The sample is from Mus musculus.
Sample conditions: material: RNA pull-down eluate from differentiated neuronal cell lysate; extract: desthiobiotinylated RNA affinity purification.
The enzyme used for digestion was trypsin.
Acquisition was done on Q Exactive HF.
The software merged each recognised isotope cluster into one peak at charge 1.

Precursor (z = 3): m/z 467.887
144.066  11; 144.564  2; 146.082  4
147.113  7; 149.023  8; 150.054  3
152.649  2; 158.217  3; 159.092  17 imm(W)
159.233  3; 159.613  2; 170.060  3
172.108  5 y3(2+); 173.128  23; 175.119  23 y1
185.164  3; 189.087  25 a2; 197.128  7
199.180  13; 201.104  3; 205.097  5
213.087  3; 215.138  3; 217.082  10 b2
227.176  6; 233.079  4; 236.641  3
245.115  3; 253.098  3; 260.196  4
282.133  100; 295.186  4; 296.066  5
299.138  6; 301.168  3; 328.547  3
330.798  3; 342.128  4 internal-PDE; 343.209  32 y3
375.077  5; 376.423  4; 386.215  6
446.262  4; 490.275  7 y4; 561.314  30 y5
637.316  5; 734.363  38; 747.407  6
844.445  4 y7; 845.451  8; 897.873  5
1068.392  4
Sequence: DTPDEPWAFPAR [99%]
Chemical formula: C64H88N16O20 | Calculated mass: 1400.6361 Da | Matched intensity: 32% | Cleavages seen: 6 of 11 | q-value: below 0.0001 | Source protein: Staphylococcal nuclease domain-containing protein 1 (Snd1, Q78PY7) | Measured neutral mass: 1400.639 Da | Residues the ladder does not order: D1-T2, P3-E5, P6-W7, P10-A11